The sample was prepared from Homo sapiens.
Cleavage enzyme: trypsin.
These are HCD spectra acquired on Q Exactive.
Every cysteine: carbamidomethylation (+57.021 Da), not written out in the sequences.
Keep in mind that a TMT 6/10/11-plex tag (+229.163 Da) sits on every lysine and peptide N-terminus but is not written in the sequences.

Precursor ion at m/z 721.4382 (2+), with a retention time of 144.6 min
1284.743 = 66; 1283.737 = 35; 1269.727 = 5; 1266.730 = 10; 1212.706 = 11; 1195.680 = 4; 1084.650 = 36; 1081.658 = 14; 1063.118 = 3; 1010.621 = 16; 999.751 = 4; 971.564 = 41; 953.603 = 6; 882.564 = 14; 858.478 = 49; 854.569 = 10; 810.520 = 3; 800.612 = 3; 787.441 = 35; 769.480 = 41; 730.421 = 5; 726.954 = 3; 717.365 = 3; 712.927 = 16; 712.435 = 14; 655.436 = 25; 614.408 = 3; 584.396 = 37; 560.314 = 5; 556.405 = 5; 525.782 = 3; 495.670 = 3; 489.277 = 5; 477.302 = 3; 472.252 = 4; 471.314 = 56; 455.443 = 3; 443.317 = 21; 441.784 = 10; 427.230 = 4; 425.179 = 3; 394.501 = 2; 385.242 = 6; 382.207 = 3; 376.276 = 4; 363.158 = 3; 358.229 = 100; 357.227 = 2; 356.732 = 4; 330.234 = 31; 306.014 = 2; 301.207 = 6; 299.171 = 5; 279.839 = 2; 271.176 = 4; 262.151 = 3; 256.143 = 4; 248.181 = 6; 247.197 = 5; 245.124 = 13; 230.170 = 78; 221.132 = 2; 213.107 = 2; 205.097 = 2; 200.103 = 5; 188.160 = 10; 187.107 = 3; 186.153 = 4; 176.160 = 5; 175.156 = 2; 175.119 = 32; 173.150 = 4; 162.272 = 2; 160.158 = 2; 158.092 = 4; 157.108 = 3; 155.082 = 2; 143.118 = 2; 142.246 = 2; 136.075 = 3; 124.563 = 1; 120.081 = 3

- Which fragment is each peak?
    157.108 y1-H2O
  158.092 y1-NH3
  175.119 y1
  187.107 internal-VS
  200.103 internal-AGA
  230.170 tag ion
  245.124 y2-NH3
  262.151 y2
  299.171 internal-LAGG
  330.234 a1
  358.229 b1
  443.317 a2
  471.314 b2
  472.252 y5-NH3
  489.277 y5
  556.405 a3
  560.314 y6
  584.396 b3
  655.436 b4
  712.435 parent-H2O 2+
  712.927 parent-NH3 2+
  730.421 y8
  769.480 b6
  787.441 y9
  854.569 a7
  858.478 y10
  882.564 b7
  953.603 b8
  971.564 y11
  1010.621 b9
  1081.658 b10
  1084.650 y12

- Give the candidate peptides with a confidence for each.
  QLLAGGIAGAVSR
Estimated confidence: confident, 99%